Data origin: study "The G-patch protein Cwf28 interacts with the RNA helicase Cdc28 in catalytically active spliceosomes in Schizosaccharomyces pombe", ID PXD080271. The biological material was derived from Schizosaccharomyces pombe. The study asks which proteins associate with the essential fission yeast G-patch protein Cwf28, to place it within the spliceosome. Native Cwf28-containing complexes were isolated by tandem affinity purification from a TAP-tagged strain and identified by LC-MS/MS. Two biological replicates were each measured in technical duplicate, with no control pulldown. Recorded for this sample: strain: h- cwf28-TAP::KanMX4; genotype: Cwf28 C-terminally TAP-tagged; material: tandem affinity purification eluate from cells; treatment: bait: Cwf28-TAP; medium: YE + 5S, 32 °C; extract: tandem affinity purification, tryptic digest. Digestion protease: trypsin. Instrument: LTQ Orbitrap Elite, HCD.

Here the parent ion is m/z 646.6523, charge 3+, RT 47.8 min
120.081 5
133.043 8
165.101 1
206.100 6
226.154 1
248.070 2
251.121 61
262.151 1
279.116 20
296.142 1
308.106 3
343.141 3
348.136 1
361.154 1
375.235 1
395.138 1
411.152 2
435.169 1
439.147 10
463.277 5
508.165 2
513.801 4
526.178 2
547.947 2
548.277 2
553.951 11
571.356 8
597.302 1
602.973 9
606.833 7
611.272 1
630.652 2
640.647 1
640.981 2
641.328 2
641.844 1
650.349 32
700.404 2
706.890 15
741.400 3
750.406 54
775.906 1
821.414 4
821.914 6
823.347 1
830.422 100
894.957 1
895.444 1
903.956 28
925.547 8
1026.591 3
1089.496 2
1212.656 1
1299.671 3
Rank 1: MFC[Carbamidomethyl]SISGETPKEPVISR, 0.99
PTMs: carbamidomethylation on C3
Chemical formula: C83H136N22O27S2
Backbone bonds with an ion: 12 of 16
Source protein: Pre-mRNA-processing factor 19 (prp19, O14011)
Residues: 1-17
Observed mass: 1936.935 Da
Residues the ladder does not order: G7-E8, P10-K11, P13-V14, S16-R17
Fragment assignments: Imm-F (120.08), Imm-C(cam) (133.04), internal PK (226.15), internal C[Carbamidomethyl]S (248.07), a2 (251.12), y2 (262.15), b2 (279.12), internal FC[Carbamidomethyl] (308.11), internal C[Carbamidomethyl]SI-H2O (343.14), internal C[Carbamidomethyl]SI (361.15), y3 (375.24), internal FC[Carbamidomethyl]S (395.14), a3 (411.15), b3 (439.15), y8^2+ (463.28), b4-H2O (508.17), y9^2+ (513.80), b4 (526.18), y15^3+ (553.95), y5 (571.36), y16^3+ (602.97), y11^2+ (606.83), b11-NH3^2+ (611.27), precursor-H2O^3+ (640.65), precursor-NH3^3+ (640.98), y12^2+ (650.35), y6 (700.40), y13^2+ (706.89), y14-H2O^2+ (741.40), y14^2+ (750.41), y15-H2O^2+ (821.41), y15-NH3^2+ (821.91), y15^2+ (830.42), y16-H2O^2+ (894.96), y16-NH3^2+ (895.44), y16^2+ (903.96), y8 (925.55), y9 (1026.59), y11 (1212.66)